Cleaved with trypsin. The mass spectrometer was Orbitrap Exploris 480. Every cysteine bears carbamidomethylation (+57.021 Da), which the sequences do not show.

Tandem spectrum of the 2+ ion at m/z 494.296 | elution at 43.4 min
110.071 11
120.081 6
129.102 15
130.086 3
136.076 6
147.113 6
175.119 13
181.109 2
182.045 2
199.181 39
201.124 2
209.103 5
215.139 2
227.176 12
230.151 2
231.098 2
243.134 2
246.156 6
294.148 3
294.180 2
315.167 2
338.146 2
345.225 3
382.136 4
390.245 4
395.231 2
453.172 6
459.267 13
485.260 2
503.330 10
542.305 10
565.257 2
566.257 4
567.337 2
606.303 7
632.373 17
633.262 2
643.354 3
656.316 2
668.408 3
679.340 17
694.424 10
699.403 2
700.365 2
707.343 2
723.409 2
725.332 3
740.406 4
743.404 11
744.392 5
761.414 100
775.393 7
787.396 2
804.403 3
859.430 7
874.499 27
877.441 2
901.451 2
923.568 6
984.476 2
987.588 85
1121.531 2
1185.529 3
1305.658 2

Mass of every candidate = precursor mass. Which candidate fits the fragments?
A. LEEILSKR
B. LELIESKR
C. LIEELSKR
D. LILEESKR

The answer is C. Count the b and y ions that match: 6 for A, 5 for B, 8 for C and 5 for D.

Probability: 99%
Fragment assignments:
175.119  y1+
199.181  a2+
201.124  int. LS
215.139  int. IE-CO
227.176  b2+
243.134  int. IE
390.245  y3+
485.260  b4+
503.330  y4+
632.373  y5+
743.404  y6-H2O+
744.392  y6-NH3+
761.414  y6+
874.499  y7+
987.588  parent+